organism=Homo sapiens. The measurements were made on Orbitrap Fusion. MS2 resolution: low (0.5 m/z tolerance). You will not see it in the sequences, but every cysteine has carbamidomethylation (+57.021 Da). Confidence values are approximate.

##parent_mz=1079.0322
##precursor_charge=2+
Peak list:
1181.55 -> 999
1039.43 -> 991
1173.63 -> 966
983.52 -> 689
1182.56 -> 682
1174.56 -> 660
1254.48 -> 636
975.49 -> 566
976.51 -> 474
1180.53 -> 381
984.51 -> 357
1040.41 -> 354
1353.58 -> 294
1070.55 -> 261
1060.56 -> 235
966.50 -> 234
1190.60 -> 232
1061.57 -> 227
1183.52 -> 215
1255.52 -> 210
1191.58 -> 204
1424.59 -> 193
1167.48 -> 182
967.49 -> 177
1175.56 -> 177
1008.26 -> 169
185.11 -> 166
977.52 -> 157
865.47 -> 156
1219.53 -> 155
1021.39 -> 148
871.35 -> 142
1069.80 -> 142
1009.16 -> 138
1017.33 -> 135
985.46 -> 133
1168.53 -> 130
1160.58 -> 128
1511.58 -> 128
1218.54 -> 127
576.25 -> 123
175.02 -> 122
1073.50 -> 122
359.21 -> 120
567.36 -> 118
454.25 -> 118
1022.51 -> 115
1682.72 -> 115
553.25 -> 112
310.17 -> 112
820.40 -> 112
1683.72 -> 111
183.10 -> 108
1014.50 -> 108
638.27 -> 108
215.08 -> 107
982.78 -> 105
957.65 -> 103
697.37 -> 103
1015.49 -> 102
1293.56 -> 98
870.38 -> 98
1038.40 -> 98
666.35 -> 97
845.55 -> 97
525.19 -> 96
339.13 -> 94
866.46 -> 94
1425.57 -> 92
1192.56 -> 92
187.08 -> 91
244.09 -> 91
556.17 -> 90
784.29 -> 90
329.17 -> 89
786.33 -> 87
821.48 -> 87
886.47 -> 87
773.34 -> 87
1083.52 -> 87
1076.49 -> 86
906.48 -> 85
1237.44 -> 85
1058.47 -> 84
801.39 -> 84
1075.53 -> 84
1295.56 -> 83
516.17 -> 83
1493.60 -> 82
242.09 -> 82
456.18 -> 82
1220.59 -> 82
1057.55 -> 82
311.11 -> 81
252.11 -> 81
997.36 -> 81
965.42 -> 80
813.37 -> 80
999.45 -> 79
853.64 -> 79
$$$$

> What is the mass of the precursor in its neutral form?
It is 2156.050 Da, since (m/z − 1.00728) × 2 gives that value.

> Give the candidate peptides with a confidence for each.
LTIFGNSAVSQPASSSNHSSR[+10.0083]
How sure: 99%
Competing matches: nothing close

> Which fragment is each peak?
185.11  y1
187.08  a2
215.08  b2
310.17  b3-H2O
359.21  y3
697.37  y6
784.29  y7
786.33  b8-H2O
813.37  y16++
871.35  y8
886.47  b9-NH3
1021.39  y10-H2O
1022.51  y10-H2O M+1
1039.43  y10
1040.41  y10 M+1
1167.48  y11
1168.53  y11 M+1
1254.48  y12
1255.52  y12 M+1
1353.58  y13
1424.59  y14
1425.57  y14 M+1
1511.58  y15
1682.72  y17
1683.72  y17 M+1

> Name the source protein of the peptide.
E3 ubiquitin-protein ligase NEDD4 (NEDD4, P46934), residues 724 to 744.

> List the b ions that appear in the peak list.
b2.

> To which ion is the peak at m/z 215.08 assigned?
At m/z 215.08 the ion is b2, which denotes the first 2 residues (LT), charge 1+.